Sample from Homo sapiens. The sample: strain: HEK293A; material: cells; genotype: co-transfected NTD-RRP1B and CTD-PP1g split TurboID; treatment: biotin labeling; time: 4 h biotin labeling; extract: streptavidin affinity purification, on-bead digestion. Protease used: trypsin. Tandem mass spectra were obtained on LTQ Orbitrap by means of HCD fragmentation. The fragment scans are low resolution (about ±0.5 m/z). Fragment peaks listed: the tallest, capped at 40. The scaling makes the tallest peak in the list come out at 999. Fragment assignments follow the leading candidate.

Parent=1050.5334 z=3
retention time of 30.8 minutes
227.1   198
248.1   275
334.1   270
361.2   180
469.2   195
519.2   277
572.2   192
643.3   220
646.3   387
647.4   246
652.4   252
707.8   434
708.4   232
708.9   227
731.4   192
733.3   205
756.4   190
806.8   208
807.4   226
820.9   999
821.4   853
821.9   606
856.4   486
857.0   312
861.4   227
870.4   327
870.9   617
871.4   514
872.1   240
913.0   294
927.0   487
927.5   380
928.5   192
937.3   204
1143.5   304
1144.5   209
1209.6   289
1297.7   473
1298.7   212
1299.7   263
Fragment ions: y2+ 248.1 | y3+ 361.2 | y6+ 646.3 | y7+ 733.3 | y11+ 1143.5 | y13+ 1297.7 | b10++ 643.3 | b11++ 707.8 | b12++ 756.4 | b13++ 820.9 | b14++ 870.9 | b15++ 927.0 | b5-H2O+ 652.4 | b14-H2O++ 861.4 | y13+ M+1 1298.7
Candidate: RIPRFEEVEEEPEVIPGPPSESPGMLTK, probable, 90%
Mass error: +1.0 ppm; Matched intensity: 42%; Cleavages seen: 11 of 27; Protein's organism: Homo sapiens; Neutral mass: 3148.578 Da